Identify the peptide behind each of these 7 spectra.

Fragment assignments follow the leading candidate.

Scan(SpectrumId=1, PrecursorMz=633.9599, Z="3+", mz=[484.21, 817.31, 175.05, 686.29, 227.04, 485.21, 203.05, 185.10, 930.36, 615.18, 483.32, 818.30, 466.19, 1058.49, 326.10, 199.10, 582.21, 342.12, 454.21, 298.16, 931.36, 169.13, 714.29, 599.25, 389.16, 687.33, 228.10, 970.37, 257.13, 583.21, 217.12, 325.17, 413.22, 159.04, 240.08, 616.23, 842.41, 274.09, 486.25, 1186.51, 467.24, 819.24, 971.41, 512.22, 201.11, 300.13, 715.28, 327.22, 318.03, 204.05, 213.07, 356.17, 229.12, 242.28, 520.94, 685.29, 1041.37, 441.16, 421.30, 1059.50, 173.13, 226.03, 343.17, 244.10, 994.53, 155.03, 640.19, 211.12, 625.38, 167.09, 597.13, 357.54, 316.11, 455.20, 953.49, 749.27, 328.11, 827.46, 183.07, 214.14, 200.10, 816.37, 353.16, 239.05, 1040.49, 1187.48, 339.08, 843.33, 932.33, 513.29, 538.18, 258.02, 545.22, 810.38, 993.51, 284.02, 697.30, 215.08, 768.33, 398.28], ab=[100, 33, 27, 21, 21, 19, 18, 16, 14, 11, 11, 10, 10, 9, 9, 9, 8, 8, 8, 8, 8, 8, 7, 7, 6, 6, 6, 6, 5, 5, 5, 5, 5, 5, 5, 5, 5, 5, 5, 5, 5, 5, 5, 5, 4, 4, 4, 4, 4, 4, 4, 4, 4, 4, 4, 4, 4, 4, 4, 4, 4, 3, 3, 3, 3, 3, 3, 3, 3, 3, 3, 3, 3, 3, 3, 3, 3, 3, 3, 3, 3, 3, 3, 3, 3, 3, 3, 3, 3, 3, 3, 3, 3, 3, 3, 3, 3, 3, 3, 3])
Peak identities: 167.09 [y1-H2O] | 175.05 [a2] | 185.10 [y1] | 203.05 [b2] | 274.09 [b3] | 298.16 [y2-H2O] | 316.11 [y2] | 389.16 [b4] | 466.19 [y4-H2O or y8^2] | 484.21 [y4] | 485.21 [y4 M+1] | 582.21 [y5-NH3] | 599.25 [y5] | 615.18 [b6] | 616.23 [b6 M+1] | 686.29 [y6] | 687.33 [y6 M+1] | 714.29 [b7] | 715.28 [b7 M+1] | 817.31 [y7] | 818.30 [y7 M+1] | 842.41 [b8] | 843.33 [b8 M+1] | 930.36 [y8] | 931.36 [y8 M+1] | 970.37 [b9] | 971.41 [b9 M+1] | 1058.49 [y9] | 1059.50 [y9 M+1] | 1186.51 [y10] | 1187.48 [y10 M+1]
Call: AMADPEVQQIMSDPAMR(+10.01) (confident, 99%)
Monoisotopic mass: 1898.8564 Da
Intensity explained: 57%
Precursor neutral mass: 1898.858 Da

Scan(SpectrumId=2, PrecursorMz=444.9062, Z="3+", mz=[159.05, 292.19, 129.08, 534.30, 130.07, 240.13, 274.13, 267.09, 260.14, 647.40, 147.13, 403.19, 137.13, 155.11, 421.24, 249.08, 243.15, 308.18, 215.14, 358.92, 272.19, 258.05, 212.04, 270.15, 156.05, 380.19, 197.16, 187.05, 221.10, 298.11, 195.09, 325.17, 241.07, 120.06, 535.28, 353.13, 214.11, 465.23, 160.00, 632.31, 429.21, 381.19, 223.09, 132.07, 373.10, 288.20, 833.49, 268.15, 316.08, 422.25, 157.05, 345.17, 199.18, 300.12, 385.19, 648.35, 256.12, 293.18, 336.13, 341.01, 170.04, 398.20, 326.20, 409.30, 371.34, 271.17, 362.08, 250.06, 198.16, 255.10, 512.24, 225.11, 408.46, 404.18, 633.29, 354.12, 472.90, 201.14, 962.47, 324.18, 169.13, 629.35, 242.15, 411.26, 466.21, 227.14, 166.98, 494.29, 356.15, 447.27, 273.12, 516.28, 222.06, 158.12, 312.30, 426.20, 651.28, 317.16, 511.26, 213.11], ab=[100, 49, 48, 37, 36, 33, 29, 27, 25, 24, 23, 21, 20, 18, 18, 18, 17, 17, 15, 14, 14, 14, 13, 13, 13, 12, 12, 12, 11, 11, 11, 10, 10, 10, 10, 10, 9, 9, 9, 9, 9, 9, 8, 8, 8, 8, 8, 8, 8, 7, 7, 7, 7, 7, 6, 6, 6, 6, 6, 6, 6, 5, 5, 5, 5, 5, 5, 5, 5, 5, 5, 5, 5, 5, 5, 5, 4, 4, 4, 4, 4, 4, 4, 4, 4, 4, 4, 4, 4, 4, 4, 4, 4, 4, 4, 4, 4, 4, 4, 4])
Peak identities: 137.13 [y1-H2O] | 155.11 [y1] | 159.05 [immonium W] | 240.13 [b2-H2O] | 258.05 [b2] | 274.13 [y2-H2O] | 292.19 [y2] | 324.18 [y5^2] | 371.34 [b3] | 403.19 [y3-H2O] | 421.24 [y3] | 422.25 [y3 M+1] | 516.28 [y4-H2O] | 534.30 [y4] | 535.28 [y4 M+1] | 647.40 [y5] | 648.35 [y5 M+1] | 833.49 [y6] | 962.47 [y7]
Call: EQIEWLIEHK(+8.01) (confident, 99%)
Monoisotopic mass: 1331.6965 Da
Intensity explained: 36%
Precursor neutral mass: 1331.697 Da

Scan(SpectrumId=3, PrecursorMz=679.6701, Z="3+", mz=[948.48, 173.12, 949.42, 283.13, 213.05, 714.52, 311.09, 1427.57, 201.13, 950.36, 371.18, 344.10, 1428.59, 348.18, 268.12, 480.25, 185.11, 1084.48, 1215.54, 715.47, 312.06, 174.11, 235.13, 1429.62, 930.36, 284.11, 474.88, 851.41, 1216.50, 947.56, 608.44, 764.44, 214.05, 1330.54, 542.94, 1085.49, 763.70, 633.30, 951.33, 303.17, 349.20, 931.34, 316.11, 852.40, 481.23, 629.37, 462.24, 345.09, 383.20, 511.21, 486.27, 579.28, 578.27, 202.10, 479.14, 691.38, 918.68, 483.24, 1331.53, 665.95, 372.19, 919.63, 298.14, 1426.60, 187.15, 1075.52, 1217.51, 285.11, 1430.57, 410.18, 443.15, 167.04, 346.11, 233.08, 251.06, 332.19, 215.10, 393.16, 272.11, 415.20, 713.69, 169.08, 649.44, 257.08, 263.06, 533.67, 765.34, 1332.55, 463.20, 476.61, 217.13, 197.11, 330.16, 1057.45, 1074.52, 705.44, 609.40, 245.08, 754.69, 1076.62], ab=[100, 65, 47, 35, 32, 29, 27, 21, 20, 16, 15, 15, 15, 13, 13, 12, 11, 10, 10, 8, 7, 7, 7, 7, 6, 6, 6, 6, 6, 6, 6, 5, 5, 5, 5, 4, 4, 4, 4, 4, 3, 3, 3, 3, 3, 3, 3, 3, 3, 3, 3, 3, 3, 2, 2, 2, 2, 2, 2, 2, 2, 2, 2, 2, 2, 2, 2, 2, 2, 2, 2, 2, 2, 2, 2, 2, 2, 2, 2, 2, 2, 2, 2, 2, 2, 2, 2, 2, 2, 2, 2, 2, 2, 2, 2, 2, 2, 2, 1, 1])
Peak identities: 173.12 [a2] | 185.11 [y1] | 201.13 [b2] | 348.18 [b3] | 371.18 [y3] | 372.19 [y3 M+1] | 474.88 [y8^2] | 483.24 [a4] | 486.27 [y4] | 511.21 [b4] | 542.94 [y9^2] | 608.44 [y10^2] | 633.30 [y5] | 665.95 [y11^2] | 714.52 [y12^2] | 851.41 [y7] | 852.40 [y7 M+1] | 948.48 [y8] | 949.42 [y8 M+1] | 1084.48 [y9] | 1085.49 [y9 M+1] | 1215.54 [y10] | 1216.50 [y10 M+1] | 1330.54 [y11] | 1331.53 [y11 M+1] | 1427.57 [y12] | 1428.59 [y12 M+1]
Call: SIFYVPDMK(+8.01)PSMFDVSR(+10.01) (confident, 99%)
Monoisotopic mass: 2035.9866 Da
Intensity explained: 55%
Precursor neutral mass: 2035.988 Da

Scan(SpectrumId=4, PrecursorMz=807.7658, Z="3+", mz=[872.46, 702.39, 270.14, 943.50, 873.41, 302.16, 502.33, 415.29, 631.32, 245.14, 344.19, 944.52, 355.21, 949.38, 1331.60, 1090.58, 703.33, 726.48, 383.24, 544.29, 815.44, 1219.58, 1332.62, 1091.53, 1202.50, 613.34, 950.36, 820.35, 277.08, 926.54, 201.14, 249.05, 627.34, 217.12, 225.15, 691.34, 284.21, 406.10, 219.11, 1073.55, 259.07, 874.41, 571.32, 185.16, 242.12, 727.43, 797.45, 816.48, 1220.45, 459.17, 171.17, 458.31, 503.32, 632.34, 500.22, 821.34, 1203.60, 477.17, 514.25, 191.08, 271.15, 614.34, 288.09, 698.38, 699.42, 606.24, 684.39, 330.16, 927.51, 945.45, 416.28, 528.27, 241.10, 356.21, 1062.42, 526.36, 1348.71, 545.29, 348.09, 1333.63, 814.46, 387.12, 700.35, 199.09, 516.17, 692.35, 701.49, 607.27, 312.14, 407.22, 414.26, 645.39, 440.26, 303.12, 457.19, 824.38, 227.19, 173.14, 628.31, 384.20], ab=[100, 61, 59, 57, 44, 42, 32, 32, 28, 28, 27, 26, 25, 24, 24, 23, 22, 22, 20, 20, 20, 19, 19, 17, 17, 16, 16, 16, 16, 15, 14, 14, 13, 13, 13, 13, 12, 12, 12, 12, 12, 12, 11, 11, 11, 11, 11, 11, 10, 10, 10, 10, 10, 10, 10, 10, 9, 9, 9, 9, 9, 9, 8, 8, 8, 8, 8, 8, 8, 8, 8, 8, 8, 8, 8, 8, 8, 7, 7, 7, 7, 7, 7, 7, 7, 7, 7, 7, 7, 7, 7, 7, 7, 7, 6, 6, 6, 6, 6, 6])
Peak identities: 242.12 [a3] | 270.14 [b3] | 302.16 [y2] | 355.21 [a4] | 383.24 [b4] | 384.20 [b4 M+1] | 415.29 [y3] | 416.28 [y3 M+1] | 502.33 [y4] | 503.32 [y4 M+1] | 613.34 [y5-H2O] | 627.34 [b6] | 628.31 [b6 M+1] | 631.32 [y5] | 632.34 [y5 M+1] | 684.39 [y6-H2O] | 698.38 [a7] | 702.39 [y6] | 703.33 [y6 M+1] | 726.48 [b7] | 727.43 [b7 M+1] | 797.45 [b8] | 815.44 [y7] | 816.48 [y7 M+1] | 872.46 [y8] | 873.41 [y8 M+1] | 926.54 [b9] | 927.51 [b9 M+1] | 943.50 [y9] | 944.52 [y9 M+1] | 1073.55 [b10] | 1090.58 [y10] | 1091.53 [y10 M+1] | 1219.58 [y11] | 1220.45 [y11 M+1] | 1331.60 [b12 or y12-NH3] | 1348.71 [y12]
Call: VGILPFVAEFEEFAGLAESIFK(+8.01) (confident, 99%)
Monoisotopic mass: 2420.2759 Da
Intensity explained: 56%
Precursor neutral mass: 2420.276 Da

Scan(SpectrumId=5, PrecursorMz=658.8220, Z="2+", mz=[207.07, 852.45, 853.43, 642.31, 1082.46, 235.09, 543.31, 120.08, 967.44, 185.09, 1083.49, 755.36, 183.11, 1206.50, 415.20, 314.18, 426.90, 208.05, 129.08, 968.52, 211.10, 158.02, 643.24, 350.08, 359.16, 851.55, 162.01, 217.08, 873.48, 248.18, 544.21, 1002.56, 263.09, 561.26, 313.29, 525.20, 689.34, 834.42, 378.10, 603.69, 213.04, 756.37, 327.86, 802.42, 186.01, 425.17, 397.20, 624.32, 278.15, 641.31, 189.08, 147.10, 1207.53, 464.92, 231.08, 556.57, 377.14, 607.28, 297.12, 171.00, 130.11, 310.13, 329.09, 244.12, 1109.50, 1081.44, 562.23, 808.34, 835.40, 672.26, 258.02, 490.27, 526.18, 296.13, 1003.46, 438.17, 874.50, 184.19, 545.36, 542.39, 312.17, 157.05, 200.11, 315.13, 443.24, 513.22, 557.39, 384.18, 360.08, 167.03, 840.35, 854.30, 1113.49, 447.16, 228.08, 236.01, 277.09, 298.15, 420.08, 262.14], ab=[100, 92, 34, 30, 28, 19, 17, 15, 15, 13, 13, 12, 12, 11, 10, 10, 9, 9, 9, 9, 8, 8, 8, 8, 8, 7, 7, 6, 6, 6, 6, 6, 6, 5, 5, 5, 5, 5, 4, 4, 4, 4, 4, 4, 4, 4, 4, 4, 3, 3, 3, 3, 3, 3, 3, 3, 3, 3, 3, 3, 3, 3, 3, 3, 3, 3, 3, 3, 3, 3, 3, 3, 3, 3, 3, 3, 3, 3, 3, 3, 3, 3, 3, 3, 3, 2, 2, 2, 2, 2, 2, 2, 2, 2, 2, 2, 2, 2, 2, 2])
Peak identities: 120.08 [immonium F] | 185.09 [y1] | 207.07 [a2] | 217.08 [b2-H2O] | 235.09 [b2] | 296.13 [y2-H2O] | 297.12 [y2-NH3] | 314.18 [y2] | 350.08 [b3] | 397.20 [y3-H2O] | 415.20 [y3] | 426.90 [y7^2] | 447.16 [b4-H2O] | 525.20 [y4-H2O] | 543.31 [y4] | 562.23 [b5] | 624.32 [y5-H2O] | 642.31 [y5] | 643.24 [y5 M+1] | 755.36 [y6] | 834.42 [y7-H2O] | 852.45 [y7] | 853.43 [y7 M+1] | 967.44 [y8] | 968.52 [y8 M+1] | 1003.46 [b9] | 1082.46 [y9] | 1083.49 [y9 M+1]
Call: SFDDPIVQTER(+10.01) (confident, 99%)
Monoisotopic mass: 1315.6284 Da
Intensity explained: 62%
Precursor neutral mass: 1315.629 Da

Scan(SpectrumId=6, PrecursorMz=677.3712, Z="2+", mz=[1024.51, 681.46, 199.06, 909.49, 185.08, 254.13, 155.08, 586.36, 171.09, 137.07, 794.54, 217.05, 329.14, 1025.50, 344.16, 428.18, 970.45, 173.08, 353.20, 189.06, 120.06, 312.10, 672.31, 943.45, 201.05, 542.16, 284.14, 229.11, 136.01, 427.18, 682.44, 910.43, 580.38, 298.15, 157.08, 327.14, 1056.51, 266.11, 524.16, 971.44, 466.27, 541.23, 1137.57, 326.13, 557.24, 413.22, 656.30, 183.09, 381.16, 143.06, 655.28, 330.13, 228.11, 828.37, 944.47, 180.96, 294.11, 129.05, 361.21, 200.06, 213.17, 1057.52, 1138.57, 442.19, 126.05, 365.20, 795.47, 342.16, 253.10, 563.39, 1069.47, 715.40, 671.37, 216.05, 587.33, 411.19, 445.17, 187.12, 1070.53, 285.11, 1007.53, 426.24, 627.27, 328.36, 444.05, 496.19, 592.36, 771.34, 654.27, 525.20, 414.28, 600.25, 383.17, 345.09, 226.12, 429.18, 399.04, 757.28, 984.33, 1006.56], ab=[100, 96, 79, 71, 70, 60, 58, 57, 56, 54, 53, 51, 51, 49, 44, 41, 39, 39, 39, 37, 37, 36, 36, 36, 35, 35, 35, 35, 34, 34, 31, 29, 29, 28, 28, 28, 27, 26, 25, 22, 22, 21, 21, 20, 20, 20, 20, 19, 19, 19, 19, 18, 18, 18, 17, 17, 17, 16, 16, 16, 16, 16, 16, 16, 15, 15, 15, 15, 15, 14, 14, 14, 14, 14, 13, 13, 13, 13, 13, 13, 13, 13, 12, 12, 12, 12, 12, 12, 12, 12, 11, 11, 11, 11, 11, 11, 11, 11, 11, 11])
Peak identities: 137.07 [y1-H2O] | 155.08 [y1] | 189.06 [a2] | 199.06 [b2-H2O] | 217.05 [b2] | 254.13 [y2] | 312.10 [b3-H2O] | 330.13 [b3] | 353.20 [y3] | 427.18 [b4-H2O] | 445.17 [b4] | 466.27 [y4] | 542.16 [b5-H2O] | 580.38 [y5] | 655.28 [b6-H2O] | 681.46 [y6] | 682.44 [y6 M+1] | 794.54 [y7] | 795.47 [y7 M+1] | 909.49 [y8] | 910.43 [y8 M+1] | 1006.56 [y9-H2O] | 1007.53 [y9-NH3] | 1024.51 [y9] | 1025.50 [y9 M+1] | 1137.57 [y10] | 1138.57 [y10 M+1]
Call: ESLDDLTNLVVK(+8.01) (confident, 99%)
Monoisotopic mass: 1352.7279 Da
Intensity explained: 41%
Precursor neutral mass: 1352.728 Da

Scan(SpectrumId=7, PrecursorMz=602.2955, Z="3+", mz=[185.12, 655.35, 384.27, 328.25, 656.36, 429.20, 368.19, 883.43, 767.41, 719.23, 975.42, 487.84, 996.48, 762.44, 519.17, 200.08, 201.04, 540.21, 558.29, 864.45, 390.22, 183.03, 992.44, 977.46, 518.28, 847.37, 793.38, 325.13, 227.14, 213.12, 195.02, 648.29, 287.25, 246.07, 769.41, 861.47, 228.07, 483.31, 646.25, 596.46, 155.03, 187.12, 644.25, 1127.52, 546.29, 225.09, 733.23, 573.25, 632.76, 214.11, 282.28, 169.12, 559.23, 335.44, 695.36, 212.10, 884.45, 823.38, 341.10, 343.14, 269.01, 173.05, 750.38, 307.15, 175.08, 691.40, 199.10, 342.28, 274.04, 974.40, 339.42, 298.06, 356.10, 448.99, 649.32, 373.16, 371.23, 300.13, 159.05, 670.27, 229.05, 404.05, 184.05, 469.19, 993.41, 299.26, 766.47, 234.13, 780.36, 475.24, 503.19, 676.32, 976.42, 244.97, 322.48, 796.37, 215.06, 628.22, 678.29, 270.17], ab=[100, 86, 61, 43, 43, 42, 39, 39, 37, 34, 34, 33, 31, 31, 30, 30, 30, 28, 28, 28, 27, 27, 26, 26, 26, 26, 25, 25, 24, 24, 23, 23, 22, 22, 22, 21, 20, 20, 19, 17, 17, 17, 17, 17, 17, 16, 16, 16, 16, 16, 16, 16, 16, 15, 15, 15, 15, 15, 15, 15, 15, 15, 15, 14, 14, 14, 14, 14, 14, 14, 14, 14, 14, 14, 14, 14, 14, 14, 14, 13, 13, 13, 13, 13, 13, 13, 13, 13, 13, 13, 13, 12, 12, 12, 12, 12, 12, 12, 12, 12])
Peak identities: 185.12 [y1] | 195.02 [b2-NH3] | 212.10 [b2] | 328.25 [y5^2] | 341.10 [b3] | 429.20 [y3] | 519.17 [b9^2] | 558.29 [y4] | 632.76 [y10^2] | 655.35 [y5] | 656.36 [y5 M+1] | 676.32 [y11^2] | 678.29 [b6] | 769.41 [y6] | 883.43 [y7] | 884.45 [y7 M+1] | 996.48 [y8] | 1127.52 [y9]
Call: NPEISHMLNNPELMR(+10.01) (confident, 99%)
Monoisotopic mass: 1803.8635 Da
Intensity explained: 27%
Precursor neutral mass: 1803.865 Da

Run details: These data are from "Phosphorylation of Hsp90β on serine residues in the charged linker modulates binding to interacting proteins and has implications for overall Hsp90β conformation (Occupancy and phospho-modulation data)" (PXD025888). The material is from Homo sapiens. Instrument = Orbitrap Fusion. MS2 resolution: low (0.5 m/z tolerance).